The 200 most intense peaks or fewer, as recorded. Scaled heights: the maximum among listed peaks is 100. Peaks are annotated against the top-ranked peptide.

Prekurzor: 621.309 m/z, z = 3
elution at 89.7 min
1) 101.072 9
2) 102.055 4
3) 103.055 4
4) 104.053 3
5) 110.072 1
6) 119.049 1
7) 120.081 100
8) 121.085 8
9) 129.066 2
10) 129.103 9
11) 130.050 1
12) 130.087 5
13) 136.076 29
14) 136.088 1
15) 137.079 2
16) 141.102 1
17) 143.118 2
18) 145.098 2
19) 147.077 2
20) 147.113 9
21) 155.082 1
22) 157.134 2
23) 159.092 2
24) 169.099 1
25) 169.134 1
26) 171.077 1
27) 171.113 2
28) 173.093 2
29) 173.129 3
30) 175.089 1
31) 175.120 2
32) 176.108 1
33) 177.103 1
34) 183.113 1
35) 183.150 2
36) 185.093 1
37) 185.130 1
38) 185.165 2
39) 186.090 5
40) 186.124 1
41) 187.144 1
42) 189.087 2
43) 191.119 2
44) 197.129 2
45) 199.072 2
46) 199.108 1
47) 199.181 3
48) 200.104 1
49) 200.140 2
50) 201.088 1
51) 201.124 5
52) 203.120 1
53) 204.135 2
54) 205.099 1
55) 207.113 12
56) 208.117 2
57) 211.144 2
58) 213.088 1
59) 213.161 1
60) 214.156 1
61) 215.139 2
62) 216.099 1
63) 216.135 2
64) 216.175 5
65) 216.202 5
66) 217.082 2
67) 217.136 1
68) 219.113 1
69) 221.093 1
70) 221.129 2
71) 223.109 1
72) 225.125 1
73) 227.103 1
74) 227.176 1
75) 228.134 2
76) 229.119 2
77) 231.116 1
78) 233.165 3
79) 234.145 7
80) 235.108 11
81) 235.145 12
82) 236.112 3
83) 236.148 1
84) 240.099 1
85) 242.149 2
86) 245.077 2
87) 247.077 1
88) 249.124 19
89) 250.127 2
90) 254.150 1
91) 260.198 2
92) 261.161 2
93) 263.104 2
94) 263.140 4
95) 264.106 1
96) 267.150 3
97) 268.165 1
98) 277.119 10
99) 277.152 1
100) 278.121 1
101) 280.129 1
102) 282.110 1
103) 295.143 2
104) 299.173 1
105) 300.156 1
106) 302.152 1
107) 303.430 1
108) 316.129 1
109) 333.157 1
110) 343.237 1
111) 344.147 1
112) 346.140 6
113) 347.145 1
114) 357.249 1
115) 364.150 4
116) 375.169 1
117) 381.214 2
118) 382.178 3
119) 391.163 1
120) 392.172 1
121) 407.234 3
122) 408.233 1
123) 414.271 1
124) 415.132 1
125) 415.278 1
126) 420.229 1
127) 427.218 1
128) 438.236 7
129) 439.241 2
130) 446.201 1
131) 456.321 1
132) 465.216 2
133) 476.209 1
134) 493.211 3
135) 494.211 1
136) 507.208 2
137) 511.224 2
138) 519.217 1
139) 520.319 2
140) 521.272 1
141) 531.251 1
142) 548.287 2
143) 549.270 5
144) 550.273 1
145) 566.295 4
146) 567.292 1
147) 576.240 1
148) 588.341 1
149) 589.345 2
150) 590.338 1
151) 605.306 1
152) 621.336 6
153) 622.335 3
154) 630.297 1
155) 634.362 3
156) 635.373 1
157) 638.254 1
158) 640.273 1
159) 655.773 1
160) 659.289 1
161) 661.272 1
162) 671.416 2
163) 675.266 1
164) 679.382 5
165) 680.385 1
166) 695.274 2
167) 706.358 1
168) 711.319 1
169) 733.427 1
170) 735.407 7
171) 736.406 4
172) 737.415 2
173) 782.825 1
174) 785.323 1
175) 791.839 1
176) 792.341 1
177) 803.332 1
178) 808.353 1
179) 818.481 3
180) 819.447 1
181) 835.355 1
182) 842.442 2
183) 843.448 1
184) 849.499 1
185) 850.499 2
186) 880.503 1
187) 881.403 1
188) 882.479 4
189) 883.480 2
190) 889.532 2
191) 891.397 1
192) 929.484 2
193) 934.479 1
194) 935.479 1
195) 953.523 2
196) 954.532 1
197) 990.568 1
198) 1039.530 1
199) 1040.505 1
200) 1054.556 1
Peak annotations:
102.055	E immonium
104.053	M immonium
120.081	F immonium
121.085	F immonium+i
129.103	y1-H2O
130.087	y1-NH3
136.076	Y immonium
137.079	Y immonium+i
143.118	internal GL-CO
145.098	internal TA-CO
147.113	y1
155.082	internal TA-H2O
171.113	internal GL
173.093	internal TA
187.144	internal LT-CO
191.119	internal AF-CO
197.129	internal LT-H2O
200.140	internal NL-CO
201.124	internal VE-CO
215.139	internal LT
216.099	internal TN
217.082	internal ED-CO
219.113	internal AF
221.129	internal FT-CO
228.134	internal NL
229.119	internal VE
235.145	a2
236.148	a2+i
245.077	internal ED
247.077	internal DM
249.124	internal FT
250.127	internal FT+i
260.198	y2
263.140	b2
302.152	internal MGL
343.237	y3-CH4SO
344.147	internal VED
375.169	internal NLM[Oxidation]
407.234	y3
408.233	y3+i
456.321	y4-CH4SO
507.208	b4
520.319	y4
634.362	y5
638.254	b5
671.416	y6-CH4SO
695.274	b6
735.407	y6
736.406	y6+i
737.415	y6+2i
808.353	b7
818.481	y7-CH4SO
882.479	y7
883.480	y7+i
891.397	b8-H2O
953.523	y8
954.532	y8+i
990.568	y9-CH4SO
1054.556	y9
Peptide call: YVEDMGLTAFTNLM[Oxidation]IK, probability 99%
Modifications: oxidation on M14
Chemical formula: C83H132N18O26S2
Calculated mass: 1860.9002 Da
Backbone bonds with an ion: 13 of 15
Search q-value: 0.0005
Organism: Mus musculus
Observed mass: 1860.905 Da

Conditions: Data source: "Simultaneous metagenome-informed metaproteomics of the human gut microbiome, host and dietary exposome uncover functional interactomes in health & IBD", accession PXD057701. The study covers Homo sapiens and Mus musculus. The protease here was trypsin. Fragmented by HCD.